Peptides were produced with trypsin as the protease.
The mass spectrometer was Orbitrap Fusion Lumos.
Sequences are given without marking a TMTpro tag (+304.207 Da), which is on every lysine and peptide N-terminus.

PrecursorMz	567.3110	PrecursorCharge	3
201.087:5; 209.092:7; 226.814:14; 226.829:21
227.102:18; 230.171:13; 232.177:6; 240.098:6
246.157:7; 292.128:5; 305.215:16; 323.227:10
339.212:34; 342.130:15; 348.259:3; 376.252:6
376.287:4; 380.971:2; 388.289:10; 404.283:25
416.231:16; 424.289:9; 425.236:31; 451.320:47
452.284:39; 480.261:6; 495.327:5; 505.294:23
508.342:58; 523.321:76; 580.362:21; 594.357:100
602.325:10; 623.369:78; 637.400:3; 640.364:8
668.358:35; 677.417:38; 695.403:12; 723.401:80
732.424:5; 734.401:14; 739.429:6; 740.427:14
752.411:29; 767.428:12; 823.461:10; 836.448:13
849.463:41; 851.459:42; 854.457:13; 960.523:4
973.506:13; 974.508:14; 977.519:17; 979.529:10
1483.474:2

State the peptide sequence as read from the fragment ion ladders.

The precursor ion (m/z 567.3110, charge 3+) has a neutral mass of 1698.911 Da.

y ladder, starting at 19.018 for water plus a proton, read from the C-terminus:
y1 451.320: +432.302 = K(+304.21)
y2 508.342: +57.022 = G
y3 623.369: +115.027 = possibly D
y4 752.411: +129.042 = E
y5 849.463: +97.052 = P
y6 977.519: +128.056 = Q
Delta (MH+ - last y): 722.40 = residues left unassigned

The b series goes from the N-terminus, and its starting value is a proton (1.007):
b1 452.284: +451.277 = F with the terminal +304.21
b2 523.321: +71.037 = A
b3 594.357: +71.036 = A
b4 723.401: +129.044 = E
b5 851.459: +128.058 = Q

Reading, N- to C-terminus: FAAEQPE[gap 115.027]GK (unresolved stretches are given as masses).

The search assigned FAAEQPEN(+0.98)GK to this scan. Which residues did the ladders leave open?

The gap of 115.027 is N(+0.98), calculated 115.027.
Its calculated mass is 1698.907 Da, and the precursor gives 1698.911.

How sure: 99%
What each peak is: 594.357 (b3), 723.401 (b4), 623.369 (y3), 523.321 (b2), 508.342 (y2), 451.320 (y1), 851.459 (b5), 849.463 (y5), 452.284 (b1), 425.236 (y5(2+)), 752.411 (y4), 227.102 (int. PE), 977.519 (y6), 416.231 (y5-18(2+)), 305.215 (tag ion), 342.130 (int. PEN(+0.98)), 734.401 (y4-18), 695.403 (a4), 823.461 (a5), 424.289 (a1), 209.092 (int. PE-18), 480.261 (y6-18(2+)), 201.087 (int. AE), 495.327 (a2)